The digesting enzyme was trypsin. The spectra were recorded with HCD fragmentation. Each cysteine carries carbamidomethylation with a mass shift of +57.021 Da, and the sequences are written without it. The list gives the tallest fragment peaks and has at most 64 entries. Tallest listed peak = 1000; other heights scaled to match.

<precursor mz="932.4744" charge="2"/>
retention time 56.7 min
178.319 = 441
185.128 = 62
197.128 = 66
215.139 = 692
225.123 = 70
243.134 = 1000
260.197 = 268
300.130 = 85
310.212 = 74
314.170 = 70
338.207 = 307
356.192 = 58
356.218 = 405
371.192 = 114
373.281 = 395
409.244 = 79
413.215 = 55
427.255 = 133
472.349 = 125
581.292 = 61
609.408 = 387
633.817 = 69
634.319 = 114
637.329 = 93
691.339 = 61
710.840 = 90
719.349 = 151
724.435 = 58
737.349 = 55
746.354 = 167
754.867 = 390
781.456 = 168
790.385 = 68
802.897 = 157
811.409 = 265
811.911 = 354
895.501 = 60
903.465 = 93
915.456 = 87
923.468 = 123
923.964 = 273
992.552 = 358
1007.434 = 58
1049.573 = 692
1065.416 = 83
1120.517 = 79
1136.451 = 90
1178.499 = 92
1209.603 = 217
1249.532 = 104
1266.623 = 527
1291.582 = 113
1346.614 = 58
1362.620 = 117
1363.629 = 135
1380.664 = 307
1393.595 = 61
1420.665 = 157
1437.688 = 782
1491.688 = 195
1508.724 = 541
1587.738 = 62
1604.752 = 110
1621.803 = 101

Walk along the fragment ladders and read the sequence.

For precursor m/z 932.4744 and charge 2+: neutral mass 1862.934 Da.

y ladder, starting at 19.018 for water plus a proton, read from the C-terminus:
y2 260.197: +241.179 = possibly K + L/I (order not shown)
y3 373.281: +113.084 = L/I
y4 472.349: +99.068 = V
y5 609.408: +137.059 = H
y6 724.435: +115.027 = D
y7 781.456: +57.021 = G
y8 895.501: +114.045 = N
y9 992.552: +97.051 = P
y10 1049.573: +57.021 = G
y11 1209.603: +160.030 = C(+57.02)
y12 1266.623: +57.020 = G
y13 1380.664: +114.041 = N
y14 1437.688: +57.024 = G
y15 1508.724: +71.036 = A
y16 1621.803: +113.079 = L/I
Gap between the last y ion and the whole peptide (MH+): 242.14 = possibly E + L/I, or K + N (order not shown)

b ions read from the N-terminal end; the starting point is a proton (1.007):
b2 243.134: +242.127 = possibly E + L/I, or K + N (order not shown)
b3 356.218: +113.084 = L/I
b4 427.255: +71.037 = A
b ion 1604.752: +1177.497 = an unread stretch
The whole peptide (MH+ - H2O) lies 241.18 above the last b ion, matching possibly K + L/I (order not shown)

Reading, N- to C-terminus: {242.127}LAGNGCGPNGDHVL{241.179} (unresolved stretches are given as masses). Each L may be isoleucine.

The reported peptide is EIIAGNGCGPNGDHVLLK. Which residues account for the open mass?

EI weighs 242.127, for the gap of 242.127.
LK weighs 241.179, for the gap of 241.179.
Total: 1862.931 Da calculated, 1862.934 Da from the precursor.

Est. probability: 99%
Peaks accounted for: [(185.128, "int IA"), (215.139, "a(2)"), (225.123, "b(2)-18"), (243.134, "b(2)"), (260.197, "y(2)"), (300.130, "int AGNG"), (338.207, "b(3)-18"), (356.192, "int IAGN"), (356.218, "b(3)"), (373.281, "y(3)"), (409.244, "b(4)-18"), (427.255, "b(4)"), (472.349, "y(4)"), (581.292, "b(6)-17"), (609.408, "y(5)"), (633.817, "y(12)(2+)"), (637.329, "b(7)-18"), (710.840, "y(14)-17(2+)"), (719.349, "y(14)(2+)"), (724.435, "y(6)"), (746.354, "y(15)-17(2+)"), (754.867, "y(15)(2+)"), (781.456, "y(7)"), (802.897, "y(16)-17(2+)"), (811.409, "y(16)(2+)"), (811.911, "y(16)(2+) M+1"), (895.501, "y(8)"), (923.468, "precursor-18(2+)"), (923.964, "precursor-17(2+)"), (992.552, "y(9)"), (1049.573, "y(10)"), (1209.603, "y(11)"), (1266.623, "y(12)"), (1363.629, "y(13)-17"), (1380.664, "y(13)"), (1420.665, "y(14)-17"), (1437.688, "y(14)"), (1508.724, "y(15)"), (1604.752, "b(16)"), (1621.803, "y(16)")]